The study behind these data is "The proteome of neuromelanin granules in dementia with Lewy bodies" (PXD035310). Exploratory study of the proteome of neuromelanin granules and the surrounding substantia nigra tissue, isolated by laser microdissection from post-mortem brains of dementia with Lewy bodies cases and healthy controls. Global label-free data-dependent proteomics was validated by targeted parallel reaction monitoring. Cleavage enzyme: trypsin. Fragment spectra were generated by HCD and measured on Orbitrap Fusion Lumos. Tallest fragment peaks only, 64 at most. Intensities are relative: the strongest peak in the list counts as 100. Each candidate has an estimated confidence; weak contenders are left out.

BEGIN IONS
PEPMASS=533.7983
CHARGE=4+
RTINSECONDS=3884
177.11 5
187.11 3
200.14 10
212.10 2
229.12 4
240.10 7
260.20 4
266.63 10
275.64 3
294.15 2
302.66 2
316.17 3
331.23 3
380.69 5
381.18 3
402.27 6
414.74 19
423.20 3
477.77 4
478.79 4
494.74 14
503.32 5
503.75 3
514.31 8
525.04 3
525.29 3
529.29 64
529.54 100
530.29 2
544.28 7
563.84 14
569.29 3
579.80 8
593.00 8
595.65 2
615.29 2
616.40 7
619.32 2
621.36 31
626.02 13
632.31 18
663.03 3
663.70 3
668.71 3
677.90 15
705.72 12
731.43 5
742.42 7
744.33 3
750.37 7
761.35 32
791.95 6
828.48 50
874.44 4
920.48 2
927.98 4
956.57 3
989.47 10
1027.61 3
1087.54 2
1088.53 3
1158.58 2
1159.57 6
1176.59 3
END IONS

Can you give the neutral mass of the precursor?
From (m/z − 1.00728) × 4 we get 2131.164 Da.

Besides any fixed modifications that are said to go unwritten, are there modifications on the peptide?
Yes, specifically carbamidomethylation on H4.

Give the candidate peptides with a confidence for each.
QQVH(cam)VELDVAKPDLTAALK (strong)

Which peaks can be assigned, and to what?
200.14 AK internal, 229.12 VE internal, 240.10 b2-NH3+, 260.20 y2+, 266.63 b4-H2O++, 275.64 b4++, 294.15 VH(cam) internal, 316.17 b5-H2O++, 331.23 y3+, 380.69 b6-H2O++, 402.27 y4+, 414.74 y8++, 423.20 H(cam)VE internal, 478.79 y9++, 494.74 b8-H2O++, 503.32 y5+, 503.75 b8++, 514.31 y10++, 529.29 precursor-H2O++++, 529.54 precursor-NH3++++, 544.28 b9-H2O++, 563.84 y11++, 569.29 PDLTAA internal, 579.80 b10-H2O++, 593.00 y16+++, 616.40 y6+, 621.36 y12++, 626.02 y17+++, 632.31 b5-NH3+, 668.71 y18+++, 677.90 y13++, 731.43 y7+, 742.42 y14++, 750.37 b13-NH3++, 761.35 b6-NH3+, 791.95 y15++, 828.48 y8+, 874.44 b7-NH3+, 927.98 b17-H2O++, 956.57 y9+, 989.47 b8-NH3+, 1027.61 y10+, 1087.54 b9-H2O+, 1088.53 b9-NH3+, 1158.58 b10-H2O+, 1159.57 b10-NH3+, 1176.59 b10+

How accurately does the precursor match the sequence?
Using the theoretical m/z of 533.7982, one obtains an error of +0.2 ppm.

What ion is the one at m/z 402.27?
The peak at m/z 402.27 is y4+: the last 4 residues (AALK), charge 1+.

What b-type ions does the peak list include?
b4, b8 and b10.

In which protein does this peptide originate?
Glial fibrillary acidic protein (GFAP, P14136), residues 218 to 236.